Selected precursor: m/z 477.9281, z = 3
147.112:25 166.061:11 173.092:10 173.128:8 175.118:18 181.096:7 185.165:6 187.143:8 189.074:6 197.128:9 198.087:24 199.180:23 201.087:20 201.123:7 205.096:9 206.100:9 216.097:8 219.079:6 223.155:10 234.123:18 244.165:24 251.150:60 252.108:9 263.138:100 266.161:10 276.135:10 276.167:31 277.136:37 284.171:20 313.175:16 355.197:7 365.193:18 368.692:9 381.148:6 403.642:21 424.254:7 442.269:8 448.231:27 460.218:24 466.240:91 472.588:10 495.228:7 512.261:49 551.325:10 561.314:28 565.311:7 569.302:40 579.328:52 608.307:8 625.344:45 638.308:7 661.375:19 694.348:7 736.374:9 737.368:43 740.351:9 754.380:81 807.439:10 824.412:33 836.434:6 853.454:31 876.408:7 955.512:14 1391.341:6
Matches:
- LHNTIVEINNHK [0.99]
Calculated mass: 1430.7630 Da | Share of listed intensity explained: 54% | Backbone bonds with an ion: 9 of 11 | Precursor neutral mass: 1430.762 Da | Order taken from the database: L1-H2
Peak annotations: 147.112 y1 | 198.087 int. NT-H2O | 216.097 int. NT | 223.155 a2 | 251.150 b2 | 252.108 int. HN | 266.161 y2-H2O | 284.171 y2 | 313.175 y5++ | 365.193 b3 | 368.692 y6-H2O++ | 448.231 b4-H2O | 466.240 b4 | 495.228 y4-NH3 | 512.261 y4 | 561.314 b5-H2O | 579.328 b5 | 608.307 y5-NH3 | 625.344 y5 | 661.375 b6-NH3 | 736.374 y6-H2O | 737.368 y6-NH3 | 754.380 y6 | 807.439 b7 | 836.434 y7-NH3 | 853.454 y7

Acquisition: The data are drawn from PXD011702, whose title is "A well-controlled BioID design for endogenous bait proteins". Source organism: Homo sapiens. Sample details: strain: HCT116; material: cells; treatment: doxorubicin and biotin; dose: doxorubicin 1 µM; biotin 50 µM; time: 24 h; medium: McCoy's 5A with dialyzed FBS; extract: streptavidin enrichment of biotinylated proteins. The protease here was trypsin. Run on Q Exactive. The peak lists were processed by MaxQuant, which moves fragments of known charge to their 1+ m/z.